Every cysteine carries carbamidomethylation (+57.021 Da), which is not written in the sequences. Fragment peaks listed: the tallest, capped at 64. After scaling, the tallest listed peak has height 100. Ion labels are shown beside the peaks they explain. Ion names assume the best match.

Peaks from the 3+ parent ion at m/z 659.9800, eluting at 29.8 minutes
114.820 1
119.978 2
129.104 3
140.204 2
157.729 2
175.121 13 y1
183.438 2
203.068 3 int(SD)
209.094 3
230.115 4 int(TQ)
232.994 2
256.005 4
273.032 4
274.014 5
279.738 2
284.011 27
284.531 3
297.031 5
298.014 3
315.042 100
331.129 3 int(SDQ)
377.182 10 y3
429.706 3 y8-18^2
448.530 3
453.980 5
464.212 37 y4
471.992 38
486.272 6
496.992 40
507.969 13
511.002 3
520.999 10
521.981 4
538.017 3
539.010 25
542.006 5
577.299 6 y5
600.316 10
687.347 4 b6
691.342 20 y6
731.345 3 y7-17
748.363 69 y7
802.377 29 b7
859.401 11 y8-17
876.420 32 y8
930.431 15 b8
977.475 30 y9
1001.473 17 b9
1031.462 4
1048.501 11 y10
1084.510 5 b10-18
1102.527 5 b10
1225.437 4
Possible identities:
  N(deam)KEINSDQATQGNISSDR [0.70]
  NKEIN(deam)SDQATQGNISSDR [0.15]
From protein: Sister chromatid cohesion protein PDS5 homolog A (PDS5A, Q29RF7); Neutral mass: 1976.918 Da

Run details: This sample is of Homo sapiens origin. The digestion used trypsin. The spectra were recorded with HCD fragmentation.